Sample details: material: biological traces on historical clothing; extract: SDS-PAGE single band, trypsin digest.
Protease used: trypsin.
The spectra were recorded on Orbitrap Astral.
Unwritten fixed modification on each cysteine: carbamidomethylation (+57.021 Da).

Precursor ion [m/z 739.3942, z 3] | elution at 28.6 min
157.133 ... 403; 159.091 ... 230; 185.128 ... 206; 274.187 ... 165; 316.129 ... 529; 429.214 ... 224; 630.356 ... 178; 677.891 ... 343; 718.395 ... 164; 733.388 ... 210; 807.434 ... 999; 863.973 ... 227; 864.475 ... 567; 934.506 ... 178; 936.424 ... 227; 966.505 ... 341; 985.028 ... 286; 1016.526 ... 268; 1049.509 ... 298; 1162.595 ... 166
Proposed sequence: ALTGM[Oxidation]LGSDVRENILGVAEVR, probability 90%
Formula: C93H162N28O32S | Calculated mass: 2215.1631 Da | Backbone bonds with an ion: 6 of 20 | Neutral mass: 2215.161 Da | Residues whose order the peaks leave open: A1-L2, T3-M5, G7-D9, V10-L15, G16-E19, V20-R21
Interpreted peaks: 157.133 [a2] | 185.128 [b2] | 274.187 [y2] | 630.356 [y6] | 677.891 [y12^2+] | 733.388 [precursor-H2O^3+] | 807.434 [y15^2+] | 863.973 [y16^2+] | 1016.526 [y19^2+]